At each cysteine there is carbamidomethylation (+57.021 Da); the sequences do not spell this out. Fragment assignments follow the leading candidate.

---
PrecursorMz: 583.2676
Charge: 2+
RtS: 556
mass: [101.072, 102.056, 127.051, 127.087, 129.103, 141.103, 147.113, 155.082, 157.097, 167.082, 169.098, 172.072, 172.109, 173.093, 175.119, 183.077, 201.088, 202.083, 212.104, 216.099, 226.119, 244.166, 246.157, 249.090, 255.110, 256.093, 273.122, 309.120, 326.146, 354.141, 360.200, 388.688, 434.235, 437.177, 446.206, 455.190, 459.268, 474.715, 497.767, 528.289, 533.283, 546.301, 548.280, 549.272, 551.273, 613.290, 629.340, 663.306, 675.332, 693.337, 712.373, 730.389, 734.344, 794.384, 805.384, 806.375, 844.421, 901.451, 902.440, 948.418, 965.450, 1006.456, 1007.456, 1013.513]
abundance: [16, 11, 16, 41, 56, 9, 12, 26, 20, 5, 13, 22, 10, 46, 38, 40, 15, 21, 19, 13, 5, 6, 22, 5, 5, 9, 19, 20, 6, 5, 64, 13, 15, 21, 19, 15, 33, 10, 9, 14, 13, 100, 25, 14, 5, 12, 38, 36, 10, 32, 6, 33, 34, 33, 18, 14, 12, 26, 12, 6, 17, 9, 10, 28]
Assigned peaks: y5 546.301, y3 360.200, a2 173.093, b2-H2O 183.077, y1 175.119, y6-CH4SO 629.340, y4 459.268, y7-CH4SO 730.389, y7 794.384, y6 693.337, y9-CH4SO 901.451, int GN 172.072, y2 246.157, int GNT 273.122, y8-NH3++ 446.206, y9 965.450, b5-H2O 455.190, b2 201.088, y5-H2O 528.289, y7-H2O++ 388.688, int NT 216.099, a1 102.056, y6-H2O 675.332, y9-NH3++ 474.715, y9-NH3 948.418, precursor-CH4SO++ 551.273, int TM[+15.9949] 249.090, b4-H2O 354.141, int GNT-H2O 255.110
Sequence: EAGNTM[+15.9949]SVNAR
Probability: 99%
Modified residues: oxidation on M6
Elemental formula: C44H76N16O19S
Calculated monoisotopic mass: 1164.5193 Da
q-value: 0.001
Organism: Chlorella vulgaris
Order not shown by the fragments: E1-A2, G3-N4

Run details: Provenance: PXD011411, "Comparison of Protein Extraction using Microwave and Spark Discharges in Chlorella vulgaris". The material is from Chlorella vulgaris. The sample: material: whole cells; treatment: spark discharge; extract: pellet; time: directly processed. Cleaved with trypsin. MS2 spectra: HCD, acquired on Q Exactive.